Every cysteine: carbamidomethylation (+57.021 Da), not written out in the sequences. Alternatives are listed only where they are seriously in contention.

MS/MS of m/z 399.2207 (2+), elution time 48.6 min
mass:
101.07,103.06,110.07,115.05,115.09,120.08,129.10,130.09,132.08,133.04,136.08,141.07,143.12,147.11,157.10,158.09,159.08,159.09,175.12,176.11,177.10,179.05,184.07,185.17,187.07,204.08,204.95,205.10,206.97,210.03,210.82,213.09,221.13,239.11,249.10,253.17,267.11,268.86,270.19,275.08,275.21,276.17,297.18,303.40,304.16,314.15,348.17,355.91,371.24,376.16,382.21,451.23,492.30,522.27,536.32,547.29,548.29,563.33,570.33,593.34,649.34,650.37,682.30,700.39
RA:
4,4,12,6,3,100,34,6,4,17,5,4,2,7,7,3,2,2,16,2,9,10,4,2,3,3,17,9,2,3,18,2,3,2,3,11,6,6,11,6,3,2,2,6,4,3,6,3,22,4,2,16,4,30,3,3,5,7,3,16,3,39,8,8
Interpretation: FGGGGFKK
Conf.: 99%
Next best: n/a
Molecular formula: C38H56N10O9
Calculated mass: 796.4232 Da
Error: +4.6 ppm
Backbone bonds with an ion: 6 of 7
Source protein: ATP-dependent RNA helicase p62 (Rm62, P19109)
Position in protein: 687-694
Organism: Drosophila melanogaster
Order not shown by the fragments: none
Matched peaks:
120.08	immonium F
129.10	y1-H2O+
130.09	y1-NH3+
147.11	y1+
177.10	a2+
205.10	b2+
275.21	y2+
297.18	y6++
348.17	a5+
376.16	b5+
536.32	y5+
593.34	y6+
650.37	y7+

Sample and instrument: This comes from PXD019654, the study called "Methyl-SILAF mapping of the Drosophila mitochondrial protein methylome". The analysed material came from Drosophila melanogaster. The protein sample was treated with trypsin for digestion. The method of fragmentation was HCD.